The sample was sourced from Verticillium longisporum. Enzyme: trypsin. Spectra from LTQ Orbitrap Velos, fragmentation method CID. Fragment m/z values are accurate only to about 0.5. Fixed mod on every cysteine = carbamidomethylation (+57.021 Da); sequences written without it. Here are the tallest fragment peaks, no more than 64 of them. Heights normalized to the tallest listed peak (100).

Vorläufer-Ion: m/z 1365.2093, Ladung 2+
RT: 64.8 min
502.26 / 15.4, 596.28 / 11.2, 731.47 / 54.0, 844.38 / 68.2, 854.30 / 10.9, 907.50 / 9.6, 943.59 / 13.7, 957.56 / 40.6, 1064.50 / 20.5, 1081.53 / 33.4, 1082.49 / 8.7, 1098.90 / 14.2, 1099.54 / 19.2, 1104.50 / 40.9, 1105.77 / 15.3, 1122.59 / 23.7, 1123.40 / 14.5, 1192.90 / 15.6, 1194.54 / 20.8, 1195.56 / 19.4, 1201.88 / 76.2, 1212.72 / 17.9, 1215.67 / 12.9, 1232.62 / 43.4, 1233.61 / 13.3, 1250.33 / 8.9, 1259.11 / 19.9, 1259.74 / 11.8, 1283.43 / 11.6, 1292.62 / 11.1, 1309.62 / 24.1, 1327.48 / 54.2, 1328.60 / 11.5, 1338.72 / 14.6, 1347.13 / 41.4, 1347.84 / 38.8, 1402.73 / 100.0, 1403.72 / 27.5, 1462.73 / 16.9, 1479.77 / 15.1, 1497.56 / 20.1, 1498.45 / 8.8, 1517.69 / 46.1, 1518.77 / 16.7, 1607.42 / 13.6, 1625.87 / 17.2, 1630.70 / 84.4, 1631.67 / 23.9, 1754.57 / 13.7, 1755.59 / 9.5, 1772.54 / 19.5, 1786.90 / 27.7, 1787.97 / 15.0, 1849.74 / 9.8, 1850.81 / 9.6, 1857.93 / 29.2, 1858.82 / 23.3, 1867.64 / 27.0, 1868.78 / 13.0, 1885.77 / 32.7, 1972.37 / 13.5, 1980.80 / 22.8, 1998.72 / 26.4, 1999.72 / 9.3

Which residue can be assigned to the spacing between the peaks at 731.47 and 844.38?
A difference of 112.91 is observed; it matches leucine or isoleucine (L/I), residue mass 113.08.

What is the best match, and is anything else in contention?
1. VLDGTGAGSNAGVLDGLQFIINDVQQK [99%]

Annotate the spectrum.
502.26 [y(4)], 731.47 [y(6)], 844.38 [y(7)], 957.56 [y(8)], 1104.50 [y(9)], 1232.62 [y(10)], 1402.73 [y(12)], 1517.69 [y(13)], 1630.70 [y(14)], 1786.90 [y(16)], 1857.93 [y(17)], 1122.59 [y(22)^2], 1201.88 [y(24)^2], 1259.11 [y(25)^2], 1099.54 [b(13)], 1327.48 [b(15)], 1497.56 [b(17)], 1625.87 [b(18)], 1885.77 [b(20)], 596.28 [b(7)-18], 854.30 [b(10)-18], 1081.53 [b(13)-18], 1194.54 [b(14)-18], 1309.62 [b(15)-18], 1233.61 [y(10) isotope], 1403.72 [y(12) isotope], 1498.45 [b(17) isotope], 1518.77 [y(13) isotope], 1631.67 [y(14) isotope], 1787.97 [y(16) isotope], 1858.82 [y(17) isotope]

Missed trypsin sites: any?
No missed cleavages.

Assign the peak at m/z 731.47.
At m/z 731.47 the ion is y(6), which denotes the last 6 residues (NDVQQK), charge 1+.

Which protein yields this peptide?
Peptidase S8/S53 domain-containing protein (BN1723_015538, A0A0G4MZK0), residues 340 to 366; number of other genes with the same peptide: 5.

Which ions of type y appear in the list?
y4, y6, y7, y8, y9, y10, y12, y13, y14, y16, y17, y22, y24 and y25.